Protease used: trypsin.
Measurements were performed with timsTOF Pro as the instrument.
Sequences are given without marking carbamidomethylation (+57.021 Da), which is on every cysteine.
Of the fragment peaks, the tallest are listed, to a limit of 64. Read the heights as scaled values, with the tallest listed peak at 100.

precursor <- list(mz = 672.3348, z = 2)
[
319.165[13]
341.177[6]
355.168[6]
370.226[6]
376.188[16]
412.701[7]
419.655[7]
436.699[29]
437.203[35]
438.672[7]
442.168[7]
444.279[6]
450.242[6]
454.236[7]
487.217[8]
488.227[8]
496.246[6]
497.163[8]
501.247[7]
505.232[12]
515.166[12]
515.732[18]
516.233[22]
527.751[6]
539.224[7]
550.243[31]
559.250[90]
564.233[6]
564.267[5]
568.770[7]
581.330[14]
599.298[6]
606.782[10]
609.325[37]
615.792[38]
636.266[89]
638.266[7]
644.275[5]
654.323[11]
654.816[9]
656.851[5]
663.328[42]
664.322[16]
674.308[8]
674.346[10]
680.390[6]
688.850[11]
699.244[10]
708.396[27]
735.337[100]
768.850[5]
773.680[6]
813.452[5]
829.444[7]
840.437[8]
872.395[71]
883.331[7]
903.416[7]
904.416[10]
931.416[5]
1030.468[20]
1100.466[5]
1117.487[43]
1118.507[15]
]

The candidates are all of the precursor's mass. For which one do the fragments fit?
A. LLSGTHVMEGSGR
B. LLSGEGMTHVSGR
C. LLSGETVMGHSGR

The peptide is LLSGTHVMEGSGR (A).

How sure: confident, 99%
Peak annotations: 319.17 (y3) | 376.19 (y4) | 436.70 (y8^2) | 487.22 (y5-H2O) | 505.23 (y5) | 515.73 (y10^2) | 516.23 (y10^2 M+1) | 550.24 (y11-H2O^2) | 559.25 (y11^2) | 581.33 (a6) | 606.78 (y12-H2O^2) | 609.33 (b6) | 615.79 (y12^2) | 636.27 (y6) | 663.33 (parent-H2O^2) | 708.40 (b7) | 735.34 (y7) | 872.40 (y8) | 1030.47 (y10) | 1100.47 (y11-NH3) | 1117.49 (y11)